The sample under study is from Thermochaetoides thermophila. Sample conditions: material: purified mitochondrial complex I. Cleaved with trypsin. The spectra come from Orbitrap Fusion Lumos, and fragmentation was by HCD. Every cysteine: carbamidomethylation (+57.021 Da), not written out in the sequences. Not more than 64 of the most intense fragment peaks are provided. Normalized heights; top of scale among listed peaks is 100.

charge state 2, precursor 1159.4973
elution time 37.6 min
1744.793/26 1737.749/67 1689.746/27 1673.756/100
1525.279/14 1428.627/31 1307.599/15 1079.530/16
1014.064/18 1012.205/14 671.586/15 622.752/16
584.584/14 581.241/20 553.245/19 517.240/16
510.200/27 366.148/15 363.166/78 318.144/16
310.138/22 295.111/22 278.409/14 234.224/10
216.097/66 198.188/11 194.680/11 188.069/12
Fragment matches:
216.10: b2
295.11: internal-FM[+15.9949]
310.14: y3
363.17: b3
366.15: internal-FM[+15.9949]A
510.20: b4
517.24: b5-CH4SO
553.25: a5
581.24: b5
1307.60: y12
1673.76: y16-CH4SO
1737.75: y16
1744.79: y17-CH4SO
Assignment: TNFM[+15.9949]APGM[+15.9949]EEDRPMGQIAYGA, 50% / TNFM[+15.9949]APGMEEDRPM[+15.9949]GQIAYGA, 40%
Same sequence; the site is what is uncertain.
Species: Chaetomium thermophilum; Precursor neutral mass: 2316.980 Da